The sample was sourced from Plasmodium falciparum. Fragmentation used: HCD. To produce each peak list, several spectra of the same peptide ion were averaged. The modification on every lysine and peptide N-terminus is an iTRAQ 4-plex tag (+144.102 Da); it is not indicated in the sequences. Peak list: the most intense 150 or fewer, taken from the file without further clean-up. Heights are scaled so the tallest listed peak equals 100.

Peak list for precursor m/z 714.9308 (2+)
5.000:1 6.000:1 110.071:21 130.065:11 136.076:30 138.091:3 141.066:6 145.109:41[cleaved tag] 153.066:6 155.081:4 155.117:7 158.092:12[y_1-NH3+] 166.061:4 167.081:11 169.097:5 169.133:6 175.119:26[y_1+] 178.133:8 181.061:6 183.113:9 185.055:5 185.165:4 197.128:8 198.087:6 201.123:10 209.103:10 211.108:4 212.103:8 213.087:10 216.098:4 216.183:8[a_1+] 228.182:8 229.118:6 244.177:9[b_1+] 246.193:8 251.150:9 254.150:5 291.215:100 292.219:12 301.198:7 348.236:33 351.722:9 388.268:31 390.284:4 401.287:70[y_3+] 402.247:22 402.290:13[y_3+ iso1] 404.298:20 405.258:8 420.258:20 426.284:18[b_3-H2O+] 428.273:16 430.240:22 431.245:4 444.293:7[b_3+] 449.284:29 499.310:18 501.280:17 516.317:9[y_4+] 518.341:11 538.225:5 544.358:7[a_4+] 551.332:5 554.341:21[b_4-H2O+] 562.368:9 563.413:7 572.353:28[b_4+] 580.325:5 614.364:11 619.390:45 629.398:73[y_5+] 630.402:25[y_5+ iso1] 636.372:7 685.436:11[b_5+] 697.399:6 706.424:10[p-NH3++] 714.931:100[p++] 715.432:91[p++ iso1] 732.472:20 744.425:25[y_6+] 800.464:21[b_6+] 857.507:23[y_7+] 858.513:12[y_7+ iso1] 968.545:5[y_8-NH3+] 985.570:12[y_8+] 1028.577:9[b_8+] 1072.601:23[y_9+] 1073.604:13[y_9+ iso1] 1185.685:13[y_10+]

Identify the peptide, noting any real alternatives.
VLSQIDLDIIR [0.99]

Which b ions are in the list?
b1, b3, b4, b5, b6 and b8.